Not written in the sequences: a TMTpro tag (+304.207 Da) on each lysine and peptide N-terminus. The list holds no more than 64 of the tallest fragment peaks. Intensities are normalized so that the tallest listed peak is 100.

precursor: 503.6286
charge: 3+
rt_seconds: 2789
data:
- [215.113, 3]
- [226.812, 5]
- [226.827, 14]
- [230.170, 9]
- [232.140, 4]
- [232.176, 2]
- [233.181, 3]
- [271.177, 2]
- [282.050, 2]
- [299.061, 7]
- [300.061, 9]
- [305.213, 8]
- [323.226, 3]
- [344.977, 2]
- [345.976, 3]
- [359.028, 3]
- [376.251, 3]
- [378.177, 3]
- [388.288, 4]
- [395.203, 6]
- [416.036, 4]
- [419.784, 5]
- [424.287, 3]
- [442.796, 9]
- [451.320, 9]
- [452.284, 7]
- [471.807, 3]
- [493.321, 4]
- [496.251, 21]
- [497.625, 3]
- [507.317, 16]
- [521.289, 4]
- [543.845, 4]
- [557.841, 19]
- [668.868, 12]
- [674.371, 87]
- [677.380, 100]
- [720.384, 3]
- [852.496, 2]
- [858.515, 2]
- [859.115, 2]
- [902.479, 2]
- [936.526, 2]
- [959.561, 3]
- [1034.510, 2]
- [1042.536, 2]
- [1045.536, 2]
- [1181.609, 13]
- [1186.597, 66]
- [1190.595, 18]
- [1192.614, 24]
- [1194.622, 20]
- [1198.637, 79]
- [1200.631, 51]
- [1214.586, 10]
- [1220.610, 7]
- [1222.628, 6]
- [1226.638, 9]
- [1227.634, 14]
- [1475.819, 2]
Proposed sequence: FKETYGR
Conf.: 90%
Mods: only the fixed ones
Error: -0.3 ppm
Protein match: Bifunctional protein FolD (folD, Q6MI74)
Location: 25-31
Taxon: Bdellovibrio bacteriovorus
Precursor neutral mass: 1507.864 Da
Order not fixed by the main ion series: G6-R7
Ion assignments: 496.251 -> y4, 557.841 -> b4 2+, 507.317 -> b3 2+, 442.796 -> b2 2+, 305.213 -> cleaved tag, 452.284 -> b1, 395.203 -> y3, 232.140 -> y2, 378.177 -> y3-NH3, 424.287 -> a1, 497.625 -> precursor-H2O 3+, 215.113 -> y2-NH3

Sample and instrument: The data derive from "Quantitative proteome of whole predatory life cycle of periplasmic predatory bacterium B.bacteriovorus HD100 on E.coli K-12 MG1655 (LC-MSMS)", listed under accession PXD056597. Organism(s): Bdellovibrio bacteriovorus HD100. Sample conditions: strain: HD100 and K-12 MG1655; material: cell pellet; genotype: wild type; medium: Ca/HEPES buffer. Digestion was done with trypsin. Mass spectrometer: Orbitrap Fusion Lumos.